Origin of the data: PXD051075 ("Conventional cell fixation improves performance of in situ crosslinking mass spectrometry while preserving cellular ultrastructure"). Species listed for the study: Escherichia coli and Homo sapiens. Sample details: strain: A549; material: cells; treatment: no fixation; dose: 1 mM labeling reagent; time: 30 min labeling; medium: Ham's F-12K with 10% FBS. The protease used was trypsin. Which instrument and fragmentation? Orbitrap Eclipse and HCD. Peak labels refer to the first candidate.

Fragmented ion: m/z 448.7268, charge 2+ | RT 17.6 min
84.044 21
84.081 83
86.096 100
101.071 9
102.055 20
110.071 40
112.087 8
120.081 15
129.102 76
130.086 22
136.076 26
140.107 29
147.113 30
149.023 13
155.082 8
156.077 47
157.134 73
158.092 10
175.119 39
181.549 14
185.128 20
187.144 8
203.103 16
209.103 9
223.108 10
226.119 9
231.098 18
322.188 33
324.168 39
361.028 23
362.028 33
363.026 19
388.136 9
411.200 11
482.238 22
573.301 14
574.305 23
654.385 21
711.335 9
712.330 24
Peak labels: 156.077 = y1, 324.168 = y3, 411.200 = y4, 482.238 = y5, 712.330 = y7, 185.128 = b2, 209.103 = y2-H2O, 157.134 = a2, 84.044 = E-H2O immonium, 86.096 = L/I immonium, 102.055 = E immonium, 110.071 = H immonium
Proposed peptide: AITEASPAH (almost certain, 99%)
Modifications: none; Elemental formula: C38H61N11O14; Calculated mass: 895.4399 Da; Matched intensity: 40%; Bonds covered: 5 of 8; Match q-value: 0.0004; Protein: Prostaglandin E synthase 2 (PTGES2, Q9H7Z7); Location: 369-377; Organism: Homo sapiens